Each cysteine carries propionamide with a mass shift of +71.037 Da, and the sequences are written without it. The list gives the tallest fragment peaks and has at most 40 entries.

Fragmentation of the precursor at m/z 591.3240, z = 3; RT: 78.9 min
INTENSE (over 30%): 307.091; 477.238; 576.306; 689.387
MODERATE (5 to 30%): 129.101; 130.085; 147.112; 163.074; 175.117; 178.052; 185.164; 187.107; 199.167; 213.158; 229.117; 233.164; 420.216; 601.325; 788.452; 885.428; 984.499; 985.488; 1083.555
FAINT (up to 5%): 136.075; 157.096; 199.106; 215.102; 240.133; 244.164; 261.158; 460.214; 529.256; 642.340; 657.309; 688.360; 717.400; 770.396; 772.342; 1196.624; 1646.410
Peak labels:
mz,ion
175.117,y1
420.216,y4
477.238,y5
576.306,y6
689.387,y7
788.452,y8
229.117,b2
529.256,b5
642.340,b6
770.396,b7
885.428,b8
984.499,b9
1083.555,b10
460.214,y5-NH3
199.106,b4-NH3^2
129.101,internal VG-CO
157.096,internal VG
185.164,internal VL-CO
187.107,internal DV-CO
213.158,internal VL
215.102,internal DV
Best match: LDKGDIQDVVLVGGSTR
Certainty: 99%
Not ruled out: none found
Modifications: none
Calculated mass: 1770.9476 Da
Precursor mass error: +1.5 ppm
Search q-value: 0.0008
Neutral mass: 1770.950 Da

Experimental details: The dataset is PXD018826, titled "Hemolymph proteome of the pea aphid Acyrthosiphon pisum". Sample origin: Acyrthosiphon pisum. Experimental condition: strain: LL01; material: hemolymph; extract: hemolymph supernatant, 2D gel spot, trypsin digest; fraction: 2D gel spot 7. The proteins were cleaved with trypsin. Data acquired on Q Exactive.